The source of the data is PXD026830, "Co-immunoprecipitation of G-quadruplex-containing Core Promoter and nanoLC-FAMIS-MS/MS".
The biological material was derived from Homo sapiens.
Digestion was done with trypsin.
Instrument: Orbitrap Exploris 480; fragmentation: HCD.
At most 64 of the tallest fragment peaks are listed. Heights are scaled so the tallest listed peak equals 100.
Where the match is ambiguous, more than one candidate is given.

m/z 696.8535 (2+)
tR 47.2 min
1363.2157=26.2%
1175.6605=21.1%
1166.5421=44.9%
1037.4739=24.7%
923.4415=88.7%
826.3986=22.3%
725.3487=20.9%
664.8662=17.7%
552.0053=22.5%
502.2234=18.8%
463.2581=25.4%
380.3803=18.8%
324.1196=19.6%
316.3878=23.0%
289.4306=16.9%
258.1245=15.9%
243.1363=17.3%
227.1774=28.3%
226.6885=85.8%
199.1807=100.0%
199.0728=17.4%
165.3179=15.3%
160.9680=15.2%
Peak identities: {"463.2581": "y4+", "725.3487": "y6+", "826.3986": "y7+", "923.4415": "y8+", "1037.4739": "y9+", "1166.5421": "y10+", "227.1774": "b2+", "199.1807": "a2+", "243.1363": "int IE"}
Call: LIENPTFDSQTK (confidence 99%)
Mods: none; Chemical formula: C61H97N15O22; Calculated mass: 1391.6933 Da; Precursor mass error: -0.6 ppm; Share of listed intensity explained: 53%; Bond coverage: 6 of 11; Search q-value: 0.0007; Precursor neutral mass: 1391.692 Da; Peptide ends: one end was not made by the enzyme; Order not shown by the fragments: F7-D8, S9-K12